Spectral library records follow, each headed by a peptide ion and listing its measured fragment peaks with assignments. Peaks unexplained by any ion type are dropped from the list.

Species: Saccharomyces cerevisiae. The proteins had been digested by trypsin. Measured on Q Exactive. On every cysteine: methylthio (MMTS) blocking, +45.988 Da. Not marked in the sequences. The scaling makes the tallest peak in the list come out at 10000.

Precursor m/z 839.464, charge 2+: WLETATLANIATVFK
120.081[1219] [imm. F]
129.102[1412] [y1-18]
147.112[638] [y1]
159.091[3706] [imm. W]
187.144[417] [TL-28 internal]
201.122[589] [TV internal]
215.137[423] [TL internal]
243.133[430] [LE internal]
272.174[10000] [a2]
276.168[426] [y2-18]
294.180[1359] [y2]
299.169[437] [LAN internal]
300.169[3701] [b2]
393.246[643] [y3]
429.209[1508] [b3]
494.295[1869] [y4]
565.331[1394] [y5]
678.420[544] [y6]
792.456[1991] [y7]
863.499[3235] [y8]
976.581[1840] [y9]
1077.620[3325] [y10]
1148.656[1664] [y11]
1249.698[2820] [y12]
1360.732[627] [y13-18]
1378.749[2839] [y13]
P(correct): 99%